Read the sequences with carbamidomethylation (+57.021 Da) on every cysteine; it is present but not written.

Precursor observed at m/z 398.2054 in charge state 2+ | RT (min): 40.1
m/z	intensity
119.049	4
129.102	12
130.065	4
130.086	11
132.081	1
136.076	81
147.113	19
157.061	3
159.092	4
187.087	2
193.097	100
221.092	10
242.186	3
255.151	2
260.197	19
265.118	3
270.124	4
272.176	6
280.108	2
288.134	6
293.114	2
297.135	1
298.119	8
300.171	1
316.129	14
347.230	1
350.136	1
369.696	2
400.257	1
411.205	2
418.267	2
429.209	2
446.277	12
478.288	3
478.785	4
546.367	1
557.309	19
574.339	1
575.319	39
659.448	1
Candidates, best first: {"GYQ[+0.9840]WLK": 0.99}
Mass error: -0.1 ppm
Backbone bonds with an ion: 5 of 5
Neutral mass: 794.396 Da
Peak identities: 129.102 [y1-18], 130.086 [y1-17], 136.076 [immonium Y], 147.113 [y1], 159.092 [immonium W], 193.097 [a2], 221.092 [b2], 242.186 [y2-18], 260.197 [y2], 265.118 [internal YQ[+0.9840]-28], 272.176 [internal WL-28], 288.134 [internal Q[+0.9840]W-28], 293.114 [internal YQ[+0.9840]], 300.171 [internal WL], 316.129 [internal Q[+0.9840]W], 350.136 [b3], 369.696 [y5(2+)], 446.277 [y3], 557.309 [y4-18], 575.319 [y4]

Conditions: Sampled organism(s): Homo sapiens. Proteins were subjected to digestion with trypsin. Fragmentation used: HCD.